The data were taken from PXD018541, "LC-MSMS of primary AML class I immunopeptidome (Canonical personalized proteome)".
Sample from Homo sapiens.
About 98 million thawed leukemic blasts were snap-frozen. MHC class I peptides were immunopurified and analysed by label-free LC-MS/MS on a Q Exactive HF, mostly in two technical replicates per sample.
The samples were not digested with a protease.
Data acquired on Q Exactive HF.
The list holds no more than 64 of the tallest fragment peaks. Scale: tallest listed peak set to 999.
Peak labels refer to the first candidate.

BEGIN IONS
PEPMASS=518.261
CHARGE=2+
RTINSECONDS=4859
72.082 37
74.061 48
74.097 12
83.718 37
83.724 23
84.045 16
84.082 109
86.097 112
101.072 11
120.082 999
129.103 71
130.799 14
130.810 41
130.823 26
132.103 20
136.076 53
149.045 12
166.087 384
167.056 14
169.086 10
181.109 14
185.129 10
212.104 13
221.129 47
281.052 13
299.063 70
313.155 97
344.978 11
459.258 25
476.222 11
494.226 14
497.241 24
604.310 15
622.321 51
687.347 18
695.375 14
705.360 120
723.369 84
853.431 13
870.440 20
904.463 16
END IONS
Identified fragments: 74.061 Imm-T, 84.082 Imm-K-NH3, 120.082 Imm-F, 136.076 Imm-Y, 166.087 y1, 221.129 b5-H2O++, 313.155 y2, 459.258 b5, 604.310 b6-H2O, 622.321 b6, 695.375 a7, 705.360 b7-H2O, 723.369 b7, 870.440 b8
Call: KTGTAYTFF, probability 99%
Modified residues: none
Intensity explained: 75%
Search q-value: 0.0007
From protein: Probable ATP-dependent RNA helicase DDX5 (DDX5, P17844)
Species: Homo sapiens